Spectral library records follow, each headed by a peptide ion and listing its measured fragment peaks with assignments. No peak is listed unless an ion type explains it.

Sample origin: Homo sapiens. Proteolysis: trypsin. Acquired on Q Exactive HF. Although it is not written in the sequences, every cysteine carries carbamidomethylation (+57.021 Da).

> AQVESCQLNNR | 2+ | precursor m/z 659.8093
175.118 (45) y(1)
183.076 (36) b(2)-NH3
200.103 (100) b(2)
299.171 (11) b(3)
403.205 (9) y(3)
411.186 (8) b(4)-NH3
516.289 (8) y(4)
627.313 (9) y(5)-NH3
891.415 (47) y(7)
1020.448 (69) y(8)
1119.521 (74) y(9)
Confidence: near certain, 99%